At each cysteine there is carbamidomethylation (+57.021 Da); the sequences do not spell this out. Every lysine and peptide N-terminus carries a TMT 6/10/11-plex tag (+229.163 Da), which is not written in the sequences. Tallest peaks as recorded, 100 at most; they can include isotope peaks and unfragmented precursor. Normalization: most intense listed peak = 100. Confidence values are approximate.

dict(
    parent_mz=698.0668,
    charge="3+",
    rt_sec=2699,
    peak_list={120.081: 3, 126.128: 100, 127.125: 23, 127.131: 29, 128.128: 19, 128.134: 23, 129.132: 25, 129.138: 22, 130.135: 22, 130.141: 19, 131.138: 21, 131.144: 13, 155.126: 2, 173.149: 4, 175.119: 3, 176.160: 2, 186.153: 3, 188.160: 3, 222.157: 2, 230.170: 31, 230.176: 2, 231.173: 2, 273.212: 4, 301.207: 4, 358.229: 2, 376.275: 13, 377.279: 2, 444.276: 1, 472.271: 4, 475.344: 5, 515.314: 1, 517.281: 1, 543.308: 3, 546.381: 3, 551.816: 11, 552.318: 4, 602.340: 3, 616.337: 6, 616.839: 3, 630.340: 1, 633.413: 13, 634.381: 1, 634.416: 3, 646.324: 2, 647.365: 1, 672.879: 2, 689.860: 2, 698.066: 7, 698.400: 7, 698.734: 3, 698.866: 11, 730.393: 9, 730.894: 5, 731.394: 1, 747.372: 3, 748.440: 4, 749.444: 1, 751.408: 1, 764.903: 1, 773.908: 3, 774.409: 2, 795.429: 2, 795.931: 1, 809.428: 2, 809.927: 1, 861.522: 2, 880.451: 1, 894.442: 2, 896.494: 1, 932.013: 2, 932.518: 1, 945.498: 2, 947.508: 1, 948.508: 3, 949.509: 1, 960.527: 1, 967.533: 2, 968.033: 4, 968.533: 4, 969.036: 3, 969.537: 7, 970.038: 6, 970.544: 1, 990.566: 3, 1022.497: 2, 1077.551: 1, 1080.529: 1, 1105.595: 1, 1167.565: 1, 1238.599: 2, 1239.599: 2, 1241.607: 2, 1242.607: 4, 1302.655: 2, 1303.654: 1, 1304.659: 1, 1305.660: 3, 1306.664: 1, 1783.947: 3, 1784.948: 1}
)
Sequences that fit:
1) AGNASKDEIDSAVK: confident, 99%
Chemical formula: C81[13C]12H157N20[15N]3O30
Calculated mass: 2091.1780 Da
Error: +0.3 ppm
Matched intensity: 81%
Bond coverage: 13 of 13
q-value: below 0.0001
Measured neutral mass: 2091.179 Da
Peak assignments: {"126.128": "reporter ion", "230.170": "intact tag", "127.131": "reporter ion", "129.132": "reporter ion", "127.125": "reporter ion", "128.134": "reporter ion", "130.135": "reporter ion", "129.138": "reporter ion", "131.138": "reporter ion", "128.128": "reporter ion", "130.141": "reporter ion", "633.413": "y4", "131.144": "reporter ion", "376.275": "y1", "551.816": "b7 2+", "730.393": "b10 2+", "698.066": "prec 3+", "698.400": "prec 3+ isotope", "616.337": "b8 2+", "730.894": "b10 2+ isotope", "475.344": "y2", "748.440": "y5", "301.207": "b1", "472.271": "b3", "552.318": "b7 2+ isotope", "273.212": "a1", "698.734": "prec 3+ 2nd isotope", "773.908": "b11 2+", "990.566": "y7", "616.839": "b8 2+ isotope", "634.416": "y4 isotope", "546.381": "y3", "543.308": "b4", "809.428": "b12 2+", "358.229": "b2", "377.279": "y1 isotope", "861.522": "y6", "774.409": "b11 2+ isotope", "231.173": "intact tag isotope", "672.879": "b9 2+", "731.394": "b10 2+ 2nd isotope", "809.927": "b12 2+ isotope", "764.903": "b11-H2O 2+", "1105.595": "y8", "630.340": "b5", "515.314": "a4", "749.444": "y5 isotope", "444.276": "a3", "896.494": "y13 2+"}

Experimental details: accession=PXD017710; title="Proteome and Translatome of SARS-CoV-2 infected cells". The sample comes from Homo sapiens. enzyme=trypsin. Fragmentation was carried out by HCD, with Q Exactive HF as the instrument.